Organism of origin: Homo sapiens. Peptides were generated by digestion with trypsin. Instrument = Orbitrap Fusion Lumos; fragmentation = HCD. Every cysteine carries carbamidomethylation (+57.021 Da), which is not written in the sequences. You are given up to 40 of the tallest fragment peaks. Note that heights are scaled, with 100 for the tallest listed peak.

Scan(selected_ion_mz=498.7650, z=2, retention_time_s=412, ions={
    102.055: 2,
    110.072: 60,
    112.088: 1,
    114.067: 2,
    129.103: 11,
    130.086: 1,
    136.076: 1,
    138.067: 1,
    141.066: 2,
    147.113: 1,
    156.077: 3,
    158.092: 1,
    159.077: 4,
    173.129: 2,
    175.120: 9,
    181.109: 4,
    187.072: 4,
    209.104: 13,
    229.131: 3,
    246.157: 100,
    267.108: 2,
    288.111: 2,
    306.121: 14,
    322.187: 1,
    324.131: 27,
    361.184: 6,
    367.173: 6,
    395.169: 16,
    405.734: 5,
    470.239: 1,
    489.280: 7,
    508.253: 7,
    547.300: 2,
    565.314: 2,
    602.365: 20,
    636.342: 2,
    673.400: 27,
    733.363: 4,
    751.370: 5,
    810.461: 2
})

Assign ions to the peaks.
y1 +R	175.120
y2 +A	246.157
y3 +D	361.184
y4 +K	489.280
y5 +L	602.365
y6 +A	673.400
y7 +H	810.461
y7^2+	405.734
b2 +GE	187.072
b3 +H	324.131
b4 +A	395.169
b5 +L	508.253
b6 +K	636.342
b7 +D	751.370
y1-NH3	158.092
y2-NH3	229.131
b3-H2O	306.121
b7-H2O	733.363
a2	159.077
a4	367.173
int HA-CO	181.109
int HA	209.104
int EH	267.108
int HAL	322.187
immonium E	102.055
immonium H	110.072
immonium R-NH3	112.088

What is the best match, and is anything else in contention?
GEHALKDAR (confidence 99%)

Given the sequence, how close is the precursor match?
We calculate m/z 498.7647, so the error is +0.6 ppm.